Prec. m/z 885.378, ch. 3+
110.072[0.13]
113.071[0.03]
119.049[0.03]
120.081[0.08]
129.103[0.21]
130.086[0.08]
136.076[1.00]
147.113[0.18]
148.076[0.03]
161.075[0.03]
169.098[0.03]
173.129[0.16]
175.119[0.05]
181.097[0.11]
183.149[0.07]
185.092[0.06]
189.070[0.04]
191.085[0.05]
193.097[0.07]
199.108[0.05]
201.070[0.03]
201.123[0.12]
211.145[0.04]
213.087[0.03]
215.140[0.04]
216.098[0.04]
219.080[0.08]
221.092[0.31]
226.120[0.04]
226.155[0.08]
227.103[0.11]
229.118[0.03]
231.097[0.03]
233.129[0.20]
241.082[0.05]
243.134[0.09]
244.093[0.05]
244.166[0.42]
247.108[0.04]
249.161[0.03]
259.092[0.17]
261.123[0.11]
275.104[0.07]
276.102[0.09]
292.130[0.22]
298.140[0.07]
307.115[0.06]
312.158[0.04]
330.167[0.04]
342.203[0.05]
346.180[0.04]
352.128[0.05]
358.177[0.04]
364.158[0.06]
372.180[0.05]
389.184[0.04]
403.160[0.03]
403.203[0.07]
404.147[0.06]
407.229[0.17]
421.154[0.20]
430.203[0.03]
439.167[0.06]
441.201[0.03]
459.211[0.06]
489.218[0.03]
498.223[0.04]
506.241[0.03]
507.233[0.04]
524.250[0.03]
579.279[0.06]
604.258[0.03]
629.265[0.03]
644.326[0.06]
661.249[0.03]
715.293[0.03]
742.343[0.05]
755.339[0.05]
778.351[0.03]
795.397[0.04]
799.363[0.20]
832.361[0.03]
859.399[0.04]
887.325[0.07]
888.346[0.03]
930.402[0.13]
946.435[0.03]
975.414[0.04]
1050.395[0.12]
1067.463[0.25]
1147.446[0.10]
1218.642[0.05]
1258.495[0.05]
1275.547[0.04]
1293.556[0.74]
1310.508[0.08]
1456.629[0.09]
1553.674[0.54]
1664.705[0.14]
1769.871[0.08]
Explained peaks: {"110.07": "imm(H)", "129.10": "y1-H2O", "130.09": "y1-NH3", "136.08": "imm(Y)", "147.11": "y1", "161.08": "int. GM-CO", "173.13": "int. SI-CO", "189.07": "int. GM", "191.09": "int. MS-CO", "193.10": "a2", "199.11": "int. PE-CO", "201.07": "int. MS-H2O", "201.12": "int. SI", "215.14": "int. IE-CO", "219.08": "int. MS", "221.09": "b2", "226.12": "int. QP", "226.16": "y2-H2O", "227.10": "int. PE", "231.10": "int. EE-CO", "233.13": "int. PY-CO", "241.08": "int. EE-H2O", "243.13": "int. IE", "244.17": "y2", "259.09": "int. EE", "261.12": "int. PY", "276.10": "int. GMS", "292.13": "int. YQ", "312.16": "int. SIE-H2O", "330.17": "int. SIE", "358.18": "int. PYP", "389.18": "int. YQP", "407.23": "y3", "421.15": "b4-H2O", "439.17": "b4", "459.21": "int. SIEE", "579.28": "y5", "742.34": "y6", "799.36": "y7", "832.36": "y14-H2O²⁺", "930.40": "y8", "1067.46": "y9", "1275.55": "y11-H2O", "1293.56": "y11", "1456.63": "y12", "1553.67": "y13", "1664.71": "y14-NH3"}
Top candidate: YGMSIEEYQPYPEHMGYGDYPK
Estimated probability: 0.99
Other candidates: none
Mods: none; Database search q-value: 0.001; Protein: NADH dehydrogenase [ubiquinone] 1 beta subcomplex subunit 8, mitochondrial (LOC118262902, A0A2H1W0K5); Location: 55-76; Taxon: Spodoptera frugiperda; Order taken from the database: Y1-G2, M3-S4, I5-Q9, P12-E13, G18-D19

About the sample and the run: Species listed for the study: Spodoptera frugiperda and Trichoplusia ni. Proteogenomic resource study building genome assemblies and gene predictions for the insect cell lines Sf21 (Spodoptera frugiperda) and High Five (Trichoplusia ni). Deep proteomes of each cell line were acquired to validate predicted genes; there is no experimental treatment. Recorded for this sample: strain: Sf21; material: cells; extract: tryptic peptides, high pH reversed-phase prefractionated; method: MaxQuant Andromeda peak list, HCD FTMS. The proteins were cleaved with trypsin. Where isotope peaks gave a fragment's charge, it was converted to its singly charged m/z.